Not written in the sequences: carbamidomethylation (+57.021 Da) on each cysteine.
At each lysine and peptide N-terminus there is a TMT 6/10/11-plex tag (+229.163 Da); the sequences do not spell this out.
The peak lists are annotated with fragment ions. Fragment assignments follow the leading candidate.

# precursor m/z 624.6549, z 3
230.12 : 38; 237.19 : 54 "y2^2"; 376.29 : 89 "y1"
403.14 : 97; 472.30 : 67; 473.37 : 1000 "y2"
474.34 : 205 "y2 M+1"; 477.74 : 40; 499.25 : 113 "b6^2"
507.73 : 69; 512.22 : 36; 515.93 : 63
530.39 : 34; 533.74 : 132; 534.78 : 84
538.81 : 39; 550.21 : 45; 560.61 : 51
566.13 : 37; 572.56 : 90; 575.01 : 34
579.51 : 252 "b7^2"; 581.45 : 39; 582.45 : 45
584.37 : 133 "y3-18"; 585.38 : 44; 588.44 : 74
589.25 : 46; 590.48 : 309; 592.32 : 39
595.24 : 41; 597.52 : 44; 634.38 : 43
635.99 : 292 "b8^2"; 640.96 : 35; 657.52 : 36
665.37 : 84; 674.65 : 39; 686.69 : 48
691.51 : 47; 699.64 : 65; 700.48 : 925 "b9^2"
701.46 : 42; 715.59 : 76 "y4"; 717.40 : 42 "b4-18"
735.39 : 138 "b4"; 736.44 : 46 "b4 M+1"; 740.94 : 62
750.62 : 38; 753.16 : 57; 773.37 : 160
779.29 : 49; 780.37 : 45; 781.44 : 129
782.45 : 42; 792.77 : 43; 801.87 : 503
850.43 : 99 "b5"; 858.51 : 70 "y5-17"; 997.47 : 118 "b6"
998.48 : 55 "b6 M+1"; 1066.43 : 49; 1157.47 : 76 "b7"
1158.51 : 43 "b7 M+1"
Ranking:
* M(+15.99)QMVDFCLEPK (0.65)
* MQM(+15.99)VDFCLEPK (0.35)
Positional isomers that this scan does not fully resolve.
Measured neutral mass: 1870.943 Da

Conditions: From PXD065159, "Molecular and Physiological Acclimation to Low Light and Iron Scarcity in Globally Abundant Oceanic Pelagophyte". The biological material was derived from Pelagomonas calceolata. Cell pellets lysed, proteins reduced, alkylated, trypsin digested, C18 desalted, TMT10plex labelled with pooled reference channels, five sets fractionated by high-pH C18 and analysed on an LTQ Orbitrap Velos. Sample conditions: strain: CCMP1756; material: cells; medium: Aquil synthetic seawater; mixed conditions: iron replete, deplete and resupply at high and low light, day and night, plus pooled reference; fraction: 9. Proteolysis was carried out with trypsin. The mass spectrometer used was LTQ Orbitrap Velos, with CID as the fragmentation method. Fragment m/z values are accurate only to about 0.5.